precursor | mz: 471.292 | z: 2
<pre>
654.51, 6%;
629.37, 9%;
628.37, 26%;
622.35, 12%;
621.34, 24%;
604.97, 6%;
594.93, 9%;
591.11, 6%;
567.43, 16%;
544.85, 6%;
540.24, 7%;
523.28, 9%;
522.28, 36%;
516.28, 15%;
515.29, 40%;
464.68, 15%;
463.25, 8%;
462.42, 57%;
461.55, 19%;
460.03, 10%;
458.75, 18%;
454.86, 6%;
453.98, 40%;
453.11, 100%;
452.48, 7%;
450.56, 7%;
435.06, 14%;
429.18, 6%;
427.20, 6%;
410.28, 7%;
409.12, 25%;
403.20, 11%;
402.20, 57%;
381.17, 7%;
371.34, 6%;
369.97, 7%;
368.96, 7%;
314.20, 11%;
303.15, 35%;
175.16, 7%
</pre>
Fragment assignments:
ion	m/z
y1	175.16
y2	303.15
y3	402.20
y4	515.29
y5	628.37
y6^2	371.34
b3	314.20
b4	427.20
b5	540.24
b4-H2O	409.12
b5-H2O	522.28
b6-H2O	621.34
prec-H2O^2	462.42
y3+i	403.20
b4-H2O+i	410.28
y4+i	516.28
b5-H2O+i	523.28
b6-H2O+i	622.35
y5+i	629.37
Call: EAILLVQR (high, 99%)
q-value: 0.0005
Species: Chlamydomonas reinhardtii
Residues whose order the peaks leave open: E1-A2

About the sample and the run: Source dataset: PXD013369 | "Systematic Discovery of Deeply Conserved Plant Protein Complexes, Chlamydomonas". The sample material stems from Chlamydomonas reinhardtii. Recorded for this sample: run type: fraction series; strain: UTEX 2337 (cell wall-less); material: whole cells; extract: nuclear extract (CelLytic PN kit); method: size exclusion fractionation (BioSep-SEC-s4000), Orbitrap Fusion; fraction: 14. Cleavage enzyme: trypsin. Fragment masses are of low resolution, good to about 0.5 m/z.